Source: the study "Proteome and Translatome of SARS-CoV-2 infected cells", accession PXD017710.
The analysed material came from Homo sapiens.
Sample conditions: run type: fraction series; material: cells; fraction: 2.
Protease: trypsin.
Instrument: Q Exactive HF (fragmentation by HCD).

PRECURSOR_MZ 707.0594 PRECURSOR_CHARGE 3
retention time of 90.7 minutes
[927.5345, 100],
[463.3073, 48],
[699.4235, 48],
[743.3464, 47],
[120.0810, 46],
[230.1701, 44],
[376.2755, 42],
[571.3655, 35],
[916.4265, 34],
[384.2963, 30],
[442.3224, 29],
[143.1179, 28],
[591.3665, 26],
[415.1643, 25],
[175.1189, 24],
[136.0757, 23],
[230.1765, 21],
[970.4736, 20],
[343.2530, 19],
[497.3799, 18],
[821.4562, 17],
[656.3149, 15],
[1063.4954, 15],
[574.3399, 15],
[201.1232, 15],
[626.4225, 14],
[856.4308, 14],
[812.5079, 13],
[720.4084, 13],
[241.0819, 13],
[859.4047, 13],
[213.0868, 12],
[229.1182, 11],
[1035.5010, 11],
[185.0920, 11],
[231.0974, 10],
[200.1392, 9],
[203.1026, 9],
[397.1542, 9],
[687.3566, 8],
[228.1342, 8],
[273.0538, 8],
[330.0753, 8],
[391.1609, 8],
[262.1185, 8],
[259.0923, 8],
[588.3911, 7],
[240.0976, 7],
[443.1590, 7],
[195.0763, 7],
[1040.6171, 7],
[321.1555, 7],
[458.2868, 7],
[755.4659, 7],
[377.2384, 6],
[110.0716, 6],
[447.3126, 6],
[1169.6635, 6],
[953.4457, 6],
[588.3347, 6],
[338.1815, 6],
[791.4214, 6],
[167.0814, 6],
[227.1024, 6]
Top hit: [TMT6plex]-LVEQLDIEETEQSK[TMT6plex]
Reliability: 99%
Modified residues: a TMT 6/10/11-plex tag on the N-terminus and a TMT 6/10/11-plex tag on K14; Chemical formula: C86[13C]8H157N19[15N]2O33; Precursor mass error: +4.8 ppm; Matched intensity: 41%; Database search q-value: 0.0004; From protein: Small ribosomal subunit protein mS27 (MRPS27, Q92552); Protein positions: 313-326; Order not fixed by the main ion series: none
Fragment matches: 230.1701 intact tag, 343.2530 b1, 376.2755 y1, 442.3224 b2, 463.3073 y2, 571.3655 b3, 574.3399 y3-NH3, 591.3665 y3, 699.4235 b4, 720.4084 y4, 812.5079 b5, 821.4562 y5, 927.5345 b6, 1040.6171 b7, 1169.6635 b8